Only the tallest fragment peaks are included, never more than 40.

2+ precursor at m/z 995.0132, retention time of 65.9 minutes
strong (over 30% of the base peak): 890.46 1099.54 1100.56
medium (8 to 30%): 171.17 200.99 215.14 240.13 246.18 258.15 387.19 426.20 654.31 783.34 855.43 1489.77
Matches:
1. KEELYNLPVNDEVEAVK (90%)
Molecular formula: C88H141N21O31
Cleavages seen: 5 of 16
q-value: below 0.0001
Measured neutral mass: 1988.012 Da
Order not fixed by the main ion series: K1-E2, Y5-L7, P8-A15, V16-K17
Annotation: 240.13 b2-H2O | 246.18 y2 | 258.15 b2 | 387.19 b3 | 654.31 internal PVNDEV | 890.46 b7 | 1099.54 y10 | 1489.77 y13

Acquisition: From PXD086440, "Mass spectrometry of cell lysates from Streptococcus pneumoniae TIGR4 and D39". The study covers Streptococcus pneumoniae TIGR4 and Streptococcus pneumoniae D39. enzyme=trypsin. Data acquired on Q Exactive HF.